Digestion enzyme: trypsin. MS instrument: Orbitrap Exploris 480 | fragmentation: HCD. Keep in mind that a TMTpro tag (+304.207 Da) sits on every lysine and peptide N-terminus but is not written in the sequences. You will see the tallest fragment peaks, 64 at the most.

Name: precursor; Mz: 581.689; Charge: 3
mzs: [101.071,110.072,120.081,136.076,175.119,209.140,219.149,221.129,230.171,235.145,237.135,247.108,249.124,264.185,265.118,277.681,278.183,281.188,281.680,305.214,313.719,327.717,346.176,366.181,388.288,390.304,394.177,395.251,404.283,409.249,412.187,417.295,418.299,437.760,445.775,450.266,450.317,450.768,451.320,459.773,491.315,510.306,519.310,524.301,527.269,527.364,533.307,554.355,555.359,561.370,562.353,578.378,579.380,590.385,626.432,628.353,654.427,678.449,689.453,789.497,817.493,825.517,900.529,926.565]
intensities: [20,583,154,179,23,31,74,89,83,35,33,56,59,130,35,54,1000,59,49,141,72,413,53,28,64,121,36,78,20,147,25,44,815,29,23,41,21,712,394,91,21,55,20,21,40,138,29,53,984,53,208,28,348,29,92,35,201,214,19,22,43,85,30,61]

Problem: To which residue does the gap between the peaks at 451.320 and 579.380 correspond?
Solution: The distance between the peaks is 128.060, which fits the residue mass of glutamine (Q), 128.059.

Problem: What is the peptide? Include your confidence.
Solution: IHVYTFVQK
Match confidence: high, 99%

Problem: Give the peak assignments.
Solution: y1 = 451.320; y2 = 579.380; y3 = 678.449; y4 = 825.517; y5 = 926.565; b1 = 418.299; b2 = 555.359; b2(2+) = 278.183; b3 = 654.427; b3(2+) = 327.717; b4 = 817.493; b4(2+) = 409.249; b5(2+) = 459.773; b6(2+) = 533.307; y2-H2O = 561.370; y2-NH3 = 562.353; y2-NH3(2+) = 281.680; b5-H2O = 900.529; b5-H2O(2+) = 450.768; b6-H2O(2+) = 524.301; a1 = 390.304; a2 = 527.364; a3 = 626.432; a4 = 789.497; internal HV-CO = 209.140; internal TF-CO = 221.129; internal HV = 237.135; internal YT-H2O = 247.108; internal TF = 249.124; internal YT = 265.118; internal YTF-H2O = 394.177; internal YTF = 412.187; immonium Q = 101.071; immonium H = 110.072; immonium F = 120.081; immonium Y = 136.076; tag ion = 305.214

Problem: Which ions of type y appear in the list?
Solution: y1, y2, y3, y4 and y5.

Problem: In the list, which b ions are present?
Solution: b1, b2, b3, b4, b5 and b6.

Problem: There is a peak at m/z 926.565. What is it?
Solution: m/z 926.565 = y5; the last 5 residues (TFVQK), charge 1+.

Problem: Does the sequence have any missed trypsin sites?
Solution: No.